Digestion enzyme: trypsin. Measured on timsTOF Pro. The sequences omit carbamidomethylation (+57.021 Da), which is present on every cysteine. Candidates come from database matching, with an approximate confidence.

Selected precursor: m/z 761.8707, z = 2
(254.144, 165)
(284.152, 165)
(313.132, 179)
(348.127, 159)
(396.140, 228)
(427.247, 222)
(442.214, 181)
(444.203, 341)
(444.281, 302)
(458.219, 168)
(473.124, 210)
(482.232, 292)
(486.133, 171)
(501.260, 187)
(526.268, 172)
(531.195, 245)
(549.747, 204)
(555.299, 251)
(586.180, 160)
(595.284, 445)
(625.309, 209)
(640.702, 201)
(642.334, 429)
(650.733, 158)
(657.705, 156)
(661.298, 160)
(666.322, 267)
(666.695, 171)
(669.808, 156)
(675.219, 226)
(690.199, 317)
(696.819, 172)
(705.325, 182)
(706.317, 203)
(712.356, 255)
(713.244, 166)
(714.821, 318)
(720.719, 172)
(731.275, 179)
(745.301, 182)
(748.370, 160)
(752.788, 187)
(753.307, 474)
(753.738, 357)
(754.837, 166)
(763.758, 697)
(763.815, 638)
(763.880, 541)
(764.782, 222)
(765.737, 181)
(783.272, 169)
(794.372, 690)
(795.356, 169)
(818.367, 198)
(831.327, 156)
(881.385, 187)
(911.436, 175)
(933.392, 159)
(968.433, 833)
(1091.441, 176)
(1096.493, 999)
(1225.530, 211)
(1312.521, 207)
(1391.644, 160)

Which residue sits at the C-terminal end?
The residue is arginine (R).

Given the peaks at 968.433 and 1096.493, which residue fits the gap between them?
A residue mass of 128.059, that of glutamine (Q), matches the observed gap of 128.060.

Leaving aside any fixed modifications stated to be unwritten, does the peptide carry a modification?
None.

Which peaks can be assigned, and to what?
- 595.284: y4
- 666.322: y5 +A
- 794.372: y6 +Q
- 881.385: y7 +S
- 968.433: y8 +S
- 1096.493: y9 +Q
- 1225.530: y10 +E
- 669.808: y11^2 +I
- 705.325: y12^2 +A
- 427.247: b4
- 555.299: b5 +Q
- 642.334: b6 +S
- 661.298: y11-NH3^2
- 1391.644: y12-H2O
- 696.819: y12-NH3^2
- 625.309: b6-NH3
- 712.356: b7-NH3
- 911.436: b9-NH3
- 458.219: int. IEQS

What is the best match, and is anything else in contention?
LAIEQSSQAYEQR, near certain

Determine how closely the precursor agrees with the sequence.
The calculated m/z equals 761.8784; accordingly, the error equals -10.2 ppm.